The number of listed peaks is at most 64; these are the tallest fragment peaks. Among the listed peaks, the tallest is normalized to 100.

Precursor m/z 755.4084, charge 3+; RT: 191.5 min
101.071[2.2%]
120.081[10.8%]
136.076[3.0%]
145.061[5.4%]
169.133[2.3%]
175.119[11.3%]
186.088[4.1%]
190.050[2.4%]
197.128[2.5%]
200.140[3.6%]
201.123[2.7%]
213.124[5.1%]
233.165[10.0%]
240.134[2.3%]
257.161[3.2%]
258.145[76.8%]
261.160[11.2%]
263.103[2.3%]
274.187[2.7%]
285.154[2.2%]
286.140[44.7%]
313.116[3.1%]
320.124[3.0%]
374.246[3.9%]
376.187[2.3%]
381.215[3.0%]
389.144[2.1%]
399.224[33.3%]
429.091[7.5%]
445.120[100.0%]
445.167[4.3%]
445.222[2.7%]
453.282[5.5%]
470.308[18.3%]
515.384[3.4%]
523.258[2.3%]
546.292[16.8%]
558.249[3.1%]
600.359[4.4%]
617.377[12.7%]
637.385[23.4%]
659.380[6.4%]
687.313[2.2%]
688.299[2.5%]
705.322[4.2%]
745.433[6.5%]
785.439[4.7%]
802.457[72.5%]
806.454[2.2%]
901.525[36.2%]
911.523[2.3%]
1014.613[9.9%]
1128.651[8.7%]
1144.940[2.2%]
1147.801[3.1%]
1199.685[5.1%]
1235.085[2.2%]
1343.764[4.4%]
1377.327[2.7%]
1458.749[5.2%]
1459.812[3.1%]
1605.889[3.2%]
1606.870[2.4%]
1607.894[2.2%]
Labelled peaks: 175.119 [y1], 274.187 [y2], 470.308 [y4], 617.377 [y5], 745.433 [y6], 802.457 [y7], 901.525 [y8], 1014.613 [y9], 1128.651 [y10], 1199.685 [y11], 286.140 [b2], 399.224 [b3], 546.292 [b4], 659.380 [b5], 257.161 [y2-17], 453.282 [y4-17], 785.439 [y7-17], 381.215 [b3-18], 145.061 [a1], 258.145 [a2], 169.133 [internal PV-28], 186.088 [internal AN], 197.128 [internal PV], 233.165 [internal LF-28], 261.160 [internal LF], 263.103 [internal FD], 285.154 [internal VGQ], 320.124 [internal FDG], 374.246 [internal ILF], 376.187 [internal LFD], 523.258 [internal FLFD], 101.071 [imm. Q], 120.081 [imm. F]
Assignment: (cam)-DILFLFDGSANLVGQFPVVR [65%]

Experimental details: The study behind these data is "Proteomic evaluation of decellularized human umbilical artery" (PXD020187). Species sampled: Homo sapiens. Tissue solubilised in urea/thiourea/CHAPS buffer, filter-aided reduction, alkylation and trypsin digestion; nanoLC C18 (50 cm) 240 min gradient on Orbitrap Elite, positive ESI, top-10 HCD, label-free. Recorded for this sample: material: umbilical artery; treatment: native (not decellularized). The digestion used trypsin. How were the ions fragmented? By HCD.